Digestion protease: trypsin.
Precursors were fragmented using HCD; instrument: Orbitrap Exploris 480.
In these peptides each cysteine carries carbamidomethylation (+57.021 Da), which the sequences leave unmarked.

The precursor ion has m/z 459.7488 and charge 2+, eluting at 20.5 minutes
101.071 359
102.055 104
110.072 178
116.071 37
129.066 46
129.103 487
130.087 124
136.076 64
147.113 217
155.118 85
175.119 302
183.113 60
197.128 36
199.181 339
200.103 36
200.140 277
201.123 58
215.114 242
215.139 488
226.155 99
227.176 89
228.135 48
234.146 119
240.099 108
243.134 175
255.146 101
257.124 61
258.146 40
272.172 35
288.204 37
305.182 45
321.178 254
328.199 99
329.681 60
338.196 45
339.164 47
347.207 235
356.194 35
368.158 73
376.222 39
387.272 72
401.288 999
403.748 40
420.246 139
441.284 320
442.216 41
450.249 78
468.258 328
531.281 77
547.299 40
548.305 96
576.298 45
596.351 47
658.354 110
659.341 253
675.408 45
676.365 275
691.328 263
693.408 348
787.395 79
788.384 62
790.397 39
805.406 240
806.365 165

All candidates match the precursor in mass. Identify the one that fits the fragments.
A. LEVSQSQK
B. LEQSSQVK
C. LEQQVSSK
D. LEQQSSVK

The answer is C, LEQQVSSK.

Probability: 99%
Peak labels: y1 (147.11), y2 (234.15), y3 (321.18), y4 (420.25), y5 (548.31), y6 (676.37), y7 (805.41), b2 (243.13), y1-H2O (129.10), y1-NH3 (130.09), y5-NH3 (531.28), y6-H2O (658.35), y6-NH3 (659.34), y6-H2O^2+ (329.68), y7-H2O (787.40), y7-NH3 (788.38), a2 (215.14), int(QQV) (356.19), imm. Q (101.07), imm. E (102.06)